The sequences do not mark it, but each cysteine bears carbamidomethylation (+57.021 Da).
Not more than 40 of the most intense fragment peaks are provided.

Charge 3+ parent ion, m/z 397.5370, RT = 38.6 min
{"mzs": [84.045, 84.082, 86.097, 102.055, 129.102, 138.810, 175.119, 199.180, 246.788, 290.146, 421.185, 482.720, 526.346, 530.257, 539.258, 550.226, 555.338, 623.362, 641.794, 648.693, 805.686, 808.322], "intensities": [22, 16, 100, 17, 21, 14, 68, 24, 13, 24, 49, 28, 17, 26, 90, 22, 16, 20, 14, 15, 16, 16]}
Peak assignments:
175.119,y(1)
290.146,y(2)
421.185,y(3)
550.226,y(4)
808.322,y(8)
482.720,y(9)^2
539.258,y(10)^2
530.257,y(10)-18^2
623.362,b(7)-18
199.180,a(2)
84.045,Imm-E-18
86.097,Imm-L/I
102.055,Imm-E
Proposed peptide: LLRGGGSEMDR
Match confidence: 99%
Other candidates: -
PTMs: none; Monoisotopic mass: 1189.5874 Da; Precursor error: +1.5 ppm; Neutral mass: 1189.589 Da

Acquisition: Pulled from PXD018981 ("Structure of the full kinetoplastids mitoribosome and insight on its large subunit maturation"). The study's record names Leishmania tarentolae and Trypanosoma cruzi cruzi. The digesting enzyme was trypsin. Instrument used: Q Exactive.